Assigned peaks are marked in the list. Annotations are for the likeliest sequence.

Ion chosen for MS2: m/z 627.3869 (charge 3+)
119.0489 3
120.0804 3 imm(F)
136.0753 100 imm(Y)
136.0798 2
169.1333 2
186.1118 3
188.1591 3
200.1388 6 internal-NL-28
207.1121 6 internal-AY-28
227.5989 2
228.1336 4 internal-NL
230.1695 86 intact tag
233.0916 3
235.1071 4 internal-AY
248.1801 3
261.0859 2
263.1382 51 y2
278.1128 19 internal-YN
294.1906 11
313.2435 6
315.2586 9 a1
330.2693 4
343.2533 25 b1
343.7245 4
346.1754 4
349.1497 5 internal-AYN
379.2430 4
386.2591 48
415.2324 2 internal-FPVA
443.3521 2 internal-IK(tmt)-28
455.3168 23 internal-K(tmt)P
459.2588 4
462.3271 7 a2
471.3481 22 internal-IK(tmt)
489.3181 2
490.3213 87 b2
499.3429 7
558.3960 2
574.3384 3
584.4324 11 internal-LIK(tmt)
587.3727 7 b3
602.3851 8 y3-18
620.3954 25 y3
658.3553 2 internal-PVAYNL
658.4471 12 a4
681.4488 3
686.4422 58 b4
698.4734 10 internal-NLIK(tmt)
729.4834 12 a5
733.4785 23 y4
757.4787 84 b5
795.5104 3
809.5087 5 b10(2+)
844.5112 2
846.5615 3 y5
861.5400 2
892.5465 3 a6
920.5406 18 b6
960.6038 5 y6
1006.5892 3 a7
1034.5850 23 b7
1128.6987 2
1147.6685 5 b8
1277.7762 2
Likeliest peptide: (tmt)-LFPVAYNLIK(tmt)PF (near certain)
Theoretical neutral mass: 1879.1377 Da; Explained intensity: 85%; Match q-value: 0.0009; Observed mass: 1879.139 Da; Stretches of unproven order: P11-F12

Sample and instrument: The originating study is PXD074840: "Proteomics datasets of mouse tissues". Biological source: Mus musculus. Sample conditions: strain: C57BL/6N; sex: male and female mixed in TMT set. Protein cleavage by trypsin. The instrument in this experiment was Orbitrap Exploris 240; ions were fragmented by HCD.